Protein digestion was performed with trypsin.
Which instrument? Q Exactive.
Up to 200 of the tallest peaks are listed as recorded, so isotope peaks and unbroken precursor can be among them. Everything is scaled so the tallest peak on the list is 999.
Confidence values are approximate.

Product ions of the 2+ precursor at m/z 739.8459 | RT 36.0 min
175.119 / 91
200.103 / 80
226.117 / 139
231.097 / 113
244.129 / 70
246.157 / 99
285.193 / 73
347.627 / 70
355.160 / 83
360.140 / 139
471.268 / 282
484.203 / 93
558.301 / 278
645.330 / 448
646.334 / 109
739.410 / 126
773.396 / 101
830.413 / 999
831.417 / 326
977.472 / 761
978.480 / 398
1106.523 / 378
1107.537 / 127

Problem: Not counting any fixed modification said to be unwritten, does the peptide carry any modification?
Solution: No, none to report.

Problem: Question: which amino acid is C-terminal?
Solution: Arginine, R.

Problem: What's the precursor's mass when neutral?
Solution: 1477.677 Da, found by subtracting 1.00728 from the m/z and multiplying the difference by 2.

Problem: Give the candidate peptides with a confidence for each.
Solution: AATEEFGQSSPQAR [0.99]

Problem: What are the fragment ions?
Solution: y1 175.119 | internal QA 200.103 | b3-18 226.117 | internal TE 231.097 | b3 244.129 | y2 246.157 | b4-18 355.160 | internal TEE 360.140 | y4 471.268 | b5-18 484.203 | y5 558.301 | y6 645.330 | y6 isotope 646.334 | y7 773.396 | y8 830.413 | y8 isotope 831.417 | y9 977.472 | y9 isotope 978.480 | y10 1106.523

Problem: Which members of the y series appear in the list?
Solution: y1, y2, y4, y5, y6, y7, y8, y9 and y10.